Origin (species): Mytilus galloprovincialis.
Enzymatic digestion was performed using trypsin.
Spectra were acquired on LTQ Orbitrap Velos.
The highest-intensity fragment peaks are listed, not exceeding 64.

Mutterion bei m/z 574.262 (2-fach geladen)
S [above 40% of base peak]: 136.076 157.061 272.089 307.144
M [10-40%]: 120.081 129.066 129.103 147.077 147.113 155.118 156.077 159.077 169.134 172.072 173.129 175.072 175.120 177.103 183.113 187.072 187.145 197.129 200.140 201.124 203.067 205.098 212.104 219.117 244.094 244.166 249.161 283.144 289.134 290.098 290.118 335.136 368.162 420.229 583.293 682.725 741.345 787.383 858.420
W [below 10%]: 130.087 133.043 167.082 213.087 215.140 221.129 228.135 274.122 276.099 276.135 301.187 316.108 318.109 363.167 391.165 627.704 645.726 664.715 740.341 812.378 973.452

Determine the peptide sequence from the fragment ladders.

Precursor neutral mass is 1146.509 Da (m/z 574.262, charge state 2+).

y series, C-terminal end first, starting from the mass of water plus a proton (19.018):
y1 147.113: +128.095 = K
y2 307.144: +160.031 = C(+57.02)
y3 420.229: +113.085 = L/I
y4 583.293: +163.064 = Y
y6 787.383: +204.090 = tentatively F + G, order unknown
y7 858.420: +71.037 = A
y8 973.452: +115.032 = D
Subtract the last y ion from the whole peptide (MH+): 174.06 = maybe S + S

The b series is read from the N-terminus and starts from a proton (1.007):
b2 175.072: +174.065 = maybe S + S
b3 290.098: +115.026 = D

These singly charged ions give only part of the sequence: <gap 174.065>DA<gap 204.090>YLC[+57.0215]K. Mass does not tell L from I, so L stands for either.

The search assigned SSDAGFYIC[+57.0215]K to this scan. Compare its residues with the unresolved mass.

174.065 Da is SS, whose residues add up to 174.064.
204.090 Da is GF, whose residues add up to 204.090.
Whole peptide: calculated 1146.502 Da, measured 1146.509.

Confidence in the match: very high, 99%
Marked peaks:
imm(F)	120.081
internal-AG	129.066
y1-H2O	129.103
y1-NH3	130.087
imm(C(cam))	133.043
imm(Y)	136.076
a2	147.077
y1	147.113
b2-H2O	157.061
internal-DA-CO	159.077
b2	175.072
internal-GF-CO	177.103
internal-DA	187.072
internal-SD	203.067
internal-GF	205.098
internal-DAG	244.094
b3-H2O	272.089
internal-IC[+57.0215]	274.122
internal-AGF	276.135
y2-H2O	289.134
b3	290.098
y2-NH3	290.118
y2	307.144
internal-GFY	368.162
internal-DAGF	391.165
y3	420.229
y4	583.293
y6	787.383
y7	858.420
y8	973.452